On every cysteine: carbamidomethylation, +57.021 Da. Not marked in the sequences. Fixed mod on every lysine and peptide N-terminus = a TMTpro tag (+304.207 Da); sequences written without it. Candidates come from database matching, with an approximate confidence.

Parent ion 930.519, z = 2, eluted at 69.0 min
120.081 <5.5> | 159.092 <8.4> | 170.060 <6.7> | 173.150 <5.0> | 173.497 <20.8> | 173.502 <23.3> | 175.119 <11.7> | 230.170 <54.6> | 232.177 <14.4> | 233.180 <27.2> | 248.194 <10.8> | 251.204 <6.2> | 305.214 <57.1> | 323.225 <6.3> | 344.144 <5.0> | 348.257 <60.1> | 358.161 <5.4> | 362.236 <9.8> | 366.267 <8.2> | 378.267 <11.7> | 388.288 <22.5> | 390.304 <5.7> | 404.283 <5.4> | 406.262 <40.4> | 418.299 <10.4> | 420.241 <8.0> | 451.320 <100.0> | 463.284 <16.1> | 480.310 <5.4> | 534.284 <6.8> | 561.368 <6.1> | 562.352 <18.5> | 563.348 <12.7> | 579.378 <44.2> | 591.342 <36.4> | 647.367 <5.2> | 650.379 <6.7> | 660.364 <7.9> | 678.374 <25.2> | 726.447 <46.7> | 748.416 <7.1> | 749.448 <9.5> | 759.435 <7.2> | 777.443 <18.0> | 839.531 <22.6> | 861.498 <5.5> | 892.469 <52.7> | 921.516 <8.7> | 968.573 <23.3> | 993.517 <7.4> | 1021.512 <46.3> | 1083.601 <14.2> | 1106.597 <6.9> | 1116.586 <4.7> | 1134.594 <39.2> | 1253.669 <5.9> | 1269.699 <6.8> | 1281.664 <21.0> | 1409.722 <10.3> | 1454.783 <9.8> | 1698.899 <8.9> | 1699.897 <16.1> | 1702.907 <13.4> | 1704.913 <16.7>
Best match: TGQSVDELFQK
Assignment confidence: very high
Bonds covered: 10 of 10; Protein match: RAB24, member RAS oncogene family (Rab24, A0A096MKB0); Measured neutral mass: 1859.023 Da
Identified fragments:
120.081 <5.5> F immonium | 159.092 <8.4> none | 170.060 <6.7> none | 173.150 <5.0> none | 173.497 <20.8> none | 173.502 <23.3> none | 175.119 <11.7> none | 230.170 <54.6> none | 232.177 <14.4> none | 233.180 <27.2> none | 248.194 <10.8> none | 251.204 <6.2> none | 305.214 <57.1> cleaved tag | 323.225 <6.3> none | 344.144 <5.0> int. VDE | 348.257 <60.1> none | 358.161 <5.4> int. DEL | 362.236 <9.8> none | 366.267 <8.2> none | 378.267 <11.7> a_1 | 388.288 <22.5> none | 390.304 <5.7> none | 404.283 <5.4> none | 406.262 <40.4> b_1 | 418.299 <10.4> none | 420.241 <8.0> none | 451.320 <100.0> y_1 | 463.284 <16.1> b_2 | 480.310 <5.4> none | 534.284 <6.8> none | 561.368 <6.1> y_2-H2O | 562.352 <18.5> y_2-NH3 | 563.348 <12.7> a_3 | 579.378 <44.2> y_2 | 591.342 <36.4> b_3 | 647.367 <5.2> none | 650.379 <6.7> a_4 | 660.364 <7.9> b_4-H2O | 678.374 <25.2> b_4 | 726.447 <46.7> y_3 | 748.416 <7.1> none | 749.448 <9.5> a_5 | 759.435 <7.2> b_5-H2O | 777.443 <18.0> b_5 | 839.531 <22.6> y_4 | 861.498 <5.5> none | 892.469 <52.7> b_6 | 921.516 <8.7> precursor-H2O++ | 968.573 <23.3> y_5 | 993.517 <7.4> a_7 | 1021.512 <46.3> b_7 | 1083.601 <14.2> y_6 | 1106.597 <6.9> a_8 | 1116.586 <4.7> b_8-H2O | 1134.594 <39.2> b_8 | 1253.669 <5.9> a_9 | 1269.699 <6.8> y_8 | 1281.664 <21.0> b_9 | 1409.722 <10.3> b_10 | 1454.783 <9.8> y_10 | 1698.899 <8.9> none | 1699.897 <16.1> none | 1702.907 <13.4> none | 1704.913 <16.7> none

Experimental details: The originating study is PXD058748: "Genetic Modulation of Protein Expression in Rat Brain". The biological source of the sample is Rattus norvegicus. Sample details: material: whole brain. Digested with trypsin. Instrument used: Orbitrap Fusion. Fragmentation used: HCD.